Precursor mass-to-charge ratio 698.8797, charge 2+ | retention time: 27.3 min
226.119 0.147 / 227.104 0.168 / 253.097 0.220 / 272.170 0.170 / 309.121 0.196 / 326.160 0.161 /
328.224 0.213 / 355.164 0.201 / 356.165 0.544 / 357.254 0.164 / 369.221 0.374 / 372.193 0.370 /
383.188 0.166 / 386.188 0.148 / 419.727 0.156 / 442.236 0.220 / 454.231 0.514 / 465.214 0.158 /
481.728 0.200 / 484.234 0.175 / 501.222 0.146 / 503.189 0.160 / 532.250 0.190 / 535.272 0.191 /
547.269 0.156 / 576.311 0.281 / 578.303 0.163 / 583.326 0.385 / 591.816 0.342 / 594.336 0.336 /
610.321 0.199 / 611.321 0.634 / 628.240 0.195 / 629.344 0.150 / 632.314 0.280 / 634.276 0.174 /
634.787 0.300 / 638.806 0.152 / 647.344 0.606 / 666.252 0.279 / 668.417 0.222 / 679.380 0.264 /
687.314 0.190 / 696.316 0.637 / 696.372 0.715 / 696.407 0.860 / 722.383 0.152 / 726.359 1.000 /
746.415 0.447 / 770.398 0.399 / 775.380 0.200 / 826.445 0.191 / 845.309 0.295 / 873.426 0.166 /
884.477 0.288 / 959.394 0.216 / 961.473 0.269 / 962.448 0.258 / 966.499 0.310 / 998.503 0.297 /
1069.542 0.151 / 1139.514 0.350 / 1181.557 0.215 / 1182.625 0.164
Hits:
- TLLAN[Deamidated]HVATSNVR: firm, 99%
Calculated mass: 1395.7470 Da
Share of listed intensity explained: 16%
Bond coverage: 7 of 12
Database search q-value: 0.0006
Measured neutral mass: 1395.745 Da
Fragment assignments:
226.119 0.147 <unknown> / 227.104 0.168 <unknown> / 253.097 0.220 <unknown> / 272.170 0.170 <unknown> / 309.121 0.196 <unknown> / 326.160 0.161 <unknown> /
328.224 0.213 <b3> / 355.164 0.201 <unknown> / 356.165 0.544 <unknown> / 357.254 0.164 <unknown> / 369.221 0.374 <unknown> / 372.193 0.370 <unknown> /
383.188 0.166 <unknown> / 386.188 0.148 <unknown> / 419.727 0.156 <unknown> / 442.236 0.220 <y8(2+)> / 454.231 0.514 <unknown> / 465.214 0.158 <unknown> /
481.728 0.200 <unknown> / 484.234 0.175 <unknown> / 501.222 0.146 <unknown> / 503.189 0.160 <unknown> / 532.250 0.190 <unknown> / 535.272 0.191 <y10(2+)> /
547.269 0.156 <unknown> / 576.311 0.281 <y5> / 578.303 0.163 <unknown> / 583.326 0.385 <unknown> / 591.816 0.342 <y11(2+)> / 594.336 0.336 <unknown> /
610.321 0.199 <unknown> / 611.321 0.634 <unknown> / 628.240 0.195 <unknown> / 629.344 0.150 <unknown> / 632.314 0.280 <unknown> / 634.276 0.174 <unknown> /
634.787 0.300 <unknown> / 638.806 0.152 <unknown> / 647.344 0.606 <y6> / 666.252 0.279 <unknown> / 668.417 0.222 <unknown> / 679.380 0.264 <unknown> /
687.314 0.190 <unknown> / 696.316 0.637 <unknown> / 696.372 0.715 <unknown> / 696.407 0.860 <unknown> / 722.383 0.152 <unknown> / 726.359 1.000 <unknown> /
746.415 0.447 <y7> / 770.398 0.399 <unknown> / 775.380 0.200 <unknown> / 826.445 0.191 <unknown> / 845.309 0.295 <unknown> / 873.426 0.166 <unknown> /
884.477 0.288 <unknown> / 959.394 0.216 <unknown> / 961.473 0.269 <unknown> / 962.448 0.258 <unknown> / 966.499 0.310 <unknown> / 998.503 0.297 <y9> /
1069.542 0.151 <y10> / 1139.514 0.350 <unknown> / 1181.557 0.215 <unknown> / 1182.625 0.164 <y11>

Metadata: The sample is from Arabidopsis thaliana. Sample conditions: extract: IgG bead affinity purification, in-gel tryptic digest. Peptides were produced with trypsin as the protease. Mass spectrometer: maXis.